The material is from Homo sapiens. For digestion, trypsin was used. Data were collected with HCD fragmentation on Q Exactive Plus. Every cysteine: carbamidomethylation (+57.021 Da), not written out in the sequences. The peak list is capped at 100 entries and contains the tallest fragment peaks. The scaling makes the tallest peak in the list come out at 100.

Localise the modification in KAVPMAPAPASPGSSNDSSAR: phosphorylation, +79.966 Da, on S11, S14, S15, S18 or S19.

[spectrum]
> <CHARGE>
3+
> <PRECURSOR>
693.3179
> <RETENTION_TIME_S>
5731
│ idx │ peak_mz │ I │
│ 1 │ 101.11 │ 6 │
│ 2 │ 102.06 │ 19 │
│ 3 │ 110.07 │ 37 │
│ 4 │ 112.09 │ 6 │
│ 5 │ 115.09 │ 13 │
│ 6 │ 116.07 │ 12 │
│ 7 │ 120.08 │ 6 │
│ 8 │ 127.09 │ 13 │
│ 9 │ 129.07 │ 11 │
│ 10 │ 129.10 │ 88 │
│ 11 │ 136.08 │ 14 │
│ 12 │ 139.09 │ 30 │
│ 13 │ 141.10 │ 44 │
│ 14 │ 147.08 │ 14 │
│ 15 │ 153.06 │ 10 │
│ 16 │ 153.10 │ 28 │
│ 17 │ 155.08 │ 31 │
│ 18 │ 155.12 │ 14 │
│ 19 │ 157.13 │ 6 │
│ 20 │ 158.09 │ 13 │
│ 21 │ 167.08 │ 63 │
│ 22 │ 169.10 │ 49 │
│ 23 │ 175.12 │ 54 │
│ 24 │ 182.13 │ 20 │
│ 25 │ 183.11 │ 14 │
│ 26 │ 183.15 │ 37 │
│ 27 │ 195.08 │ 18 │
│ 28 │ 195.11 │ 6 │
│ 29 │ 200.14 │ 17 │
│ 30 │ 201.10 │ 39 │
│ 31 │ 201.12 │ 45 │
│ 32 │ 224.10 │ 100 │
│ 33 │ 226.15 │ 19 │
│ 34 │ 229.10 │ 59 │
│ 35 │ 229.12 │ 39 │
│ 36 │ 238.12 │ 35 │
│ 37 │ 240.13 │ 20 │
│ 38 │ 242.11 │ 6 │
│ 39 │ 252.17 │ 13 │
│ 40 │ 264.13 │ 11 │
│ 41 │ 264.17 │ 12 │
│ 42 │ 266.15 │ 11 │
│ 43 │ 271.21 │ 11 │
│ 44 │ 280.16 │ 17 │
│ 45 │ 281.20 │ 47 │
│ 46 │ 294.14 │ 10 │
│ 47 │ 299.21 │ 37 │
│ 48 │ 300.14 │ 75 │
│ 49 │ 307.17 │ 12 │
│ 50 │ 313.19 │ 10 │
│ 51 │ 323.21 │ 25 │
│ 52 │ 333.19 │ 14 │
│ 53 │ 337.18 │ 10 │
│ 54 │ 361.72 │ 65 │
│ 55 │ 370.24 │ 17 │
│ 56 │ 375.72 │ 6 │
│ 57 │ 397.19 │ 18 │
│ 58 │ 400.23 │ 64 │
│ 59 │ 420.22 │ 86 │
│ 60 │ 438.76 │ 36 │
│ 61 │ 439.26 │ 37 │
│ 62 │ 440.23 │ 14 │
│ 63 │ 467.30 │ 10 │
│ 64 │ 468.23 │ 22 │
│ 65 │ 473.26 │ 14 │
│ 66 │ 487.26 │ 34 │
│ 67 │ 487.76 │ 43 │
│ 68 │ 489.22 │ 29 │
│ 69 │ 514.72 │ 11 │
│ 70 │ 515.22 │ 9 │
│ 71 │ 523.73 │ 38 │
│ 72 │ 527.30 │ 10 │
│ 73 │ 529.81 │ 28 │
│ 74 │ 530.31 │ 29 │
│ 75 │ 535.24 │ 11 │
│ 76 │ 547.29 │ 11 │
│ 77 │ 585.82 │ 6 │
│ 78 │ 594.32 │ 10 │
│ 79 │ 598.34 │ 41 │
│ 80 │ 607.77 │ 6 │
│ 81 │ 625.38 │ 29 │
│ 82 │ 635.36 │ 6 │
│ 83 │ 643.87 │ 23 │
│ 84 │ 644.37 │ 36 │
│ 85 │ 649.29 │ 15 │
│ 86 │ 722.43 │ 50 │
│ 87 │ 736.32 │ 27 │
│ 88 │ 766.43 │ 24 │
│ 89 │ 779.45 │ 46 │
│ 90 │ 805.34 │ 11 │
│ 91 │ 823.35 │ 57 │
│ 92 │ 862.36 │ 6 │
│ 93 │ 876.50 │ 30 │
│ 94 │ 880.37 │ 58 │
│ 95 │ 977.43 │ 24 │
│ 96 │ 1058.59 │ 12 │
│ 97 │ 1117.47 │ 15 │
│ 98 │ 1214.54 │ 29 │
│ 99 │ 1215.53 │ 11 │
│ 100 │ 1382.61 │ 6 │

The answer is S11, corresponding to KAVPMAPAPAS[Phospho]PGSSNDSSAR. A modification at S11 accounts for y10^2 at 489.22, y8 at 823.35 and y9 at 880.37, whereas one at S14 does not. Fits S11, not S15: y10^2 at 489.22, y8 at 823.35 and y9 at 880.37. y4 at 420.22, y8 at 823.35 and y9 at 880.37 can be explained by S11 but not by S18.

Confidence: very high, 99%
Explained peaks: a1 = 101.11, Imm-R-NH3 = 112.09, b3-H2O^2 = 141.10, y1-NH3 = 158.09, y1 = 175.12, b2-H2O = 182.13, b2-NH3 = 183.11, b2 = 200.14, int PGS-H2O = 224.10, int APA = 240.13, int PGS = 242.11, int PAP = 266.15, a3 = 271.21, b3-H2O = 281.20, b3 = 299.21, int PMA = 300.14, y3 = 333.19, int APAP = 337.18, int PMAP = 397.19, y4 = 420.22, int PMAPA = 468.23, y10^2 = 489.22, y11-H3PO4^2 = 523.73, b5 = 527.30, y5 = 535.24, b6 = 598.34, y13-H3PO4^2 = 607.77, y6 = 649.29, y7 = 736.32, b8 = 766.43, y8-H2O = 805.34, y8 = 823.35, y9-H2O = 862.36, y9 = 880.37, y10 = 977.43, y12-H3PO4 = 1117.47, y13-H3PO4 = 1214.54